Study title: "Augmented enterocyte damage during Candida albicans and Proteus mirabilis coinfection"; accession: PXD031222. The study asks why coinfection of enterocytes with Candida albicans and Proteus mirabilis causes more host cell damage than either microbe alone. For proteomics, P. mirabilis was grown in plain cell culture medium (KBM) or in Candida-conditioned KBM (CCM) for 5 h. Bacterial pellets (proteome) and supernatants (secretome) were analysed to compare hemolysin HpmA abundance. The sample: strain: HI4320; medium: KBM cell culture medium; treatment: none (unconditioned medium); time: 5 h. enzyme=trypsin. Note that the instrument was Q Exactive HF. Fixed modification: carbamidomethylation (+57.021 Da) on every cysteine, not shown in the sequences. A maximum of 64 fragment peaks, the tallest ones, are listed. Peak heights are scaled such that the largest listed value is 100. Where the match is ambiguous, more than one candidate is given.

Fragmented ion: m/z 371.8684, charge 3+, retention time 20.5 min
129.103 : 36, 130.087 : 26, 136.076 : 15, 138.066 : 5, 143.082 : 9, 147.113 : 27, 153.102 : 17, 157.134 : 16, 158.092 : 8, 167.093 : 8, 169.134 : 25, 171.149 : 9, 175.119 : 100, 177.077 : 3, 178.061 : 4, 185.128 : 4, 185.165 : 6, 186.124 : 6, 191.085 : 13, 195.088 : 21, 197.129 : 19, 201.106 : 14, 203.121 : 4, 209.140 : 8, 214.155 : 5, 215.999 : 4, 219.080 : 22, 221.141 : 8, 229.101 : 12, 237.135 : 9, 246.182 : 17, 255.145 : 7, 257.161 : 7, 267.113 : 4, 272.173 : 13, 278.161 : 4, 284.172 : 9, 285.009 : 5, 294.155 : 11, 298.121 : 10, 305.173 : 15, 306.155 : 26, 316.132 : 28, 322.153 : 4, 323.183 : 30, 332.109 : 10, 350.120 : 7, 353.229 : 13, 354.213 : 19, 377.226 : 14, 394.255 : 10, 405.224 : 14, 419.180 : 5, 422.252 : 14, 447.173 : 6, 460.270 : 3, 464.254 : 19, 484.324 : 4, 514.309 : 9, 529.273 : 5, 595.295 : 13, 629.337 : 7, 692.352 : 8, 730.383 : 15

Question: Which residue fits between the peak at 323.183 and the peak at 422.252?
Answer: Peak-to-peak difference 99.069; matches valine (V), residue mass 99.068.

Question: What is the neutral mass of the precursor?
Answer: The value is 1112.583 Da, the product of (m/z − 1.00728) and 3.

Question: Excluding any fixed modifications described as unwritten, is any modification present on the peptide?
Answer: No, none.

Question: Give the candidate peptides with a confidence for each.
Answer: KGHVPMSMVK (99%)

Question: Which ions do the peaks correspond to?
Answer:
y1-H2O+: 129.103
y1-NH3+: 130.087
y1+: 147.113
b2+: 186.124
y2+: 246.182
int. GHV: 294.155
int. PMS-H2O: 298.121
b3-H2O+: 305.173
b3-NH3+: 306.155
int. PMS: 316.132
b3+: 323.183
int. MSM-H2O: 332.109
int. MSM: 350.120
y3+: 377.226
a4+: 394.255
b4-NH3+: 405.224
b4+: 422.252
int. PMSM: 447.173
y4+: 464.254
y5+: 595.295
y6+: 692.352

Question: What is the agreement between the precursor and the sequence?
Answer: Calc. m/z 371.8684, error -0.1 ppm.

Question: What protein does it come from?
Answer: Trigger factor (tig, B4EU52, Proteus mirabilis), residues 46 to 55.

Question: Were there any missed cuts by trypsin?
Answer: The missed-cleavage count is 1, with no cut after K1.

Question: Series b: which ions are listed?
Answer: b2, b3 and b4.